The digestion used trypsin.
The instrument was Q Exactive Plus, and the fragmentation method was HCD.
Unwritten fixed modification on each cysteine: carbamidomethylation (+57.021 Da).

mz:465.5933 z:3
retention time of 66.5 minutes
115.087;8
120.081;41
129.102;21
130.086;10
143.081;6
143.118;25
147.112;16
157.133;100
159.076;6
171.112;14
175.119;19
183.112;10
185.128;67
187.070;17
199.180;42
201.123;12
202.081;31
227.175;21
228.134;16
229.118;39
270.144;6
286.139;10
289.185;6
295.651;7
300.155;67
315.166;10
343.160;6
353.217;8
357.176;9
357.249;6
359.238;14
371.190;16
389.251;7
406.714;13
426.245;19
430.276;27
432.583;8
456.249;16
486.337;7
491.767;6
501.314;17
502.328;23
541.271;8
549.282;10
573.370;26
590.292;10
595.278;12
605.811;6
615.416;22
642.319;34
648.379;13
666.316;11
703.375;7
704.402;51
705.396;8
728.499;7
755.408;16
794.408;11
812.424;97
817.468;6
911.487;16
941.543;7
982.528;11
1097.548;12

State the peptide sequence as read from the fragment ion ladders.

In neutral form, the 3+ precursor at m/z 465.5933 has a mass of 1393.758 Da.

y series, read from the C-terminus, starting from water plus a proton (19.018):
y1 147.112: +128.094 = K
y3 289.185: +142.073 = maybe A + A
y4 426.245: +137.060 = H
y5 541.271: +115.026 = D
y6 642.319: +101.048 = T
y7 755.408: +113.089 = L/I
y8 812.424: +57.016 = G
y9 911.487: +99.063 = V
y10 982.528: +71.041 = A
y11 1097.548: +115.020 = D
MH+ exceeds the last y ion by 297.22, corresponding to an unassigned stretch

Putting the steps together: [gap 297.22]DAVGLTDH[gap 142.073]K. This is not a full sequence. Each L may be isoleucine.

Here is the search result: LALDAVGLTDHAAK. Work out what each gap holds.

LAL accounts for the 297.22 gap (calc. 297.205).
AA accounts for the 142.073 gap (calc. 142.074).
The whole peptide comes to 1393.757 Da, against 1393.758 measured.

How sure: 0.99
Fragment matches: 147.112 y1 +K; 289.185 y3 +AA; 426.245 y4 +H; 541.271 y5 +D; 642.319 y6 +T; 755.408 y7 +L; 812.424 y8 +G; 406.714 y8^2+; 911.487 y9 +V; 456.249 y9^2+; 982.528 y10 +A; 491.767 y10^2+; 1097.548 y11 +D; 549.282 y11^2+; 185.128 b2 +LA; 129.102 y1-H2O; 130.086 y1-NH3; 201.123 y2-NH3; 794.408 y8-H2O; 157.133 a2; 228.134 internal AVG; 286.139 internal DAV; 300.155 internal ALD; 343.160 internal DAVG; 371.190 internal ALDA
Further peaks fit a co-eluting peptide: DKCAVGDFAAAIR (3+, m/z 465.23): 175.119 y1; 359.238 y3; 430.276 y4; 501.314 y5; 648.379 y6